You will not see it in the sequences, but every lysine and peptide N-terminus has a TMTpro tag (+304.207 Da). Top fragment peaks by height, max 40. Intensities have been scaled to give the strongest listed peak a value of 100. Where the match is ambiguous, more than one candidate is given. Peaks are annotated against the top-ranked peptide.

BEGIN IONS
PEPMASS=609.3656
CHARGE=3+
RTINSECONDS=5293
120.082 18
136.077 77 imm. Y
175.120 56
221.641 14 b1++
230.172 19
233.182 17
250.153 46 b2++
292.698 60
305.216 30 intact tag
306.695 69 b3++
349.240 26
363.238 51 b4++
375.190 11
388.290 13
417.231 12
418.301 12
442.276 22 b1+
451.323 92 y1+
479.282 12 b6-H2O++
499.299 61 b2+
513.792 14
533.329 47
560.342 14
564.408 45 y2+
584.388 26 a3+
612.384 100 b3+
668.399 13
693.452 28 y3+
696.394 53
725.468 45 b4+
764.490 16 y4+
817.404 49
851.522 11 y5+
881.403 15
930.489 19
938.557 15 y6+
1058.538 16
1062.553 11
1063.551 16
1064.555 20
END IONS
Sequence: HGLIYSSAELK (0.99)
Formula: C71[13C]14H138N16[15N]4O23
Mass error: +8.5 ppm
Intensity explained: 59%
Bonds covered: 10 of 10
Protein's organism: Mus musculus
Measured neutral mass: 1825.075 Da

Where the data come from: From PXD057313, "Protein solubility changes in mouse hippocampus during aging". Taxonomy: Mus musculus. Sample details: run type: fraction series; material: hippocampus; fraction: 9. enzyme=trypsin. Instrument = Orbitrap Exploris 480; fragmentation = HCD.